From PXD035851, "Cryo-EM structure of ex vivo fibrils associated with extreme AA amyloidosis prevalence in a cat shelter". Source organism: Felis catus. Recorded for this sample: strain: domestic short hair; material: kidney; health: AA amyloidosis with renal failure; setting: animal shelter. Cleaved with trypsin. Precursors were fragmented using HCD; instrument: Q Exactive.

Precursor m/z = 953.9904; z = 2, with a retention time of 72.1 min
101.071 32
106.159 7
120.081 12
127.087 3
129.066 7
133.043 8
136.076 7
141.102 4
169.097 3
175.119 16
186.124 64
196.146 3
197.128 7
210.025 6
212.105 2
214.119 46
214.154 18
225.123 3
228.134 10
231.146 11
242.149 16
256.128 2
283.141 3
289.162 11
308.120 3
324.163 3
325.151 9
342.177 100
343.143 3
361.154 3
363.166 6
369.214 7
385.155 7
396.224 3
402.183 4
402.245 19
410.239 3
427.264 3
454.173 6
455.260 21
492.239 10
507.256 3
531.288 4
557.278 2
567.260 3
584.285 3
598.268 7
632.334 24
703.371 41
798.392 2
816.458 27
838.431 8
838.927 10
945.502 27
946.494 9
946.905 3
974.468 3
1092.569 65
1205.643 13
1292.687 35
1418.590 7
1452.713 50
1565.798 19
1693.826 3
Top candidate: NVQIC(cam)SIFEIATELNR
Confidence in the match: 99%
Molecular formula: C82H135N23O27S
Monoisotopic mass: 1905.9618 Da
Matched intensity: 83%
Bond coverage: 14 of 15
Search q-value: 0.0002
Protein: Dihydrolipoamide acetyltransferase component of pyruvate dehydrogenase complex (DBT, A0ABI7YYP4)
Organism: Felis catus
Measured neutral mass: 1905.966 Da
Identified fragments:
mz,ion
175.119,y1
289.162,y2
402.245,y3
531.288,y4
632.334,y5
703.371,y6
816.458,y7
945.502,y8
1092.569,y9
1205.643,y10
1292.687,y11
1452.713,y12
1565.798,y13
214.119,b2
342.177,b3
455.260,b4
838.431,y14-H2O++
324.163,b3-H2O
325.151,b3-NH3
598.268,b5-NH3
186.124,a2
427.264,a4
214.154,int. QI-CO
228.134,int. VQ
242.149,int. QI
343.143,int. IC(cam)S-H2O
361.154,int. IC(cam)S
402.183,int. QIC(cam)
101.071,imm Q
120.081,imm F
133.043,imm C(cam)
838.927,y14-H2O++ M+1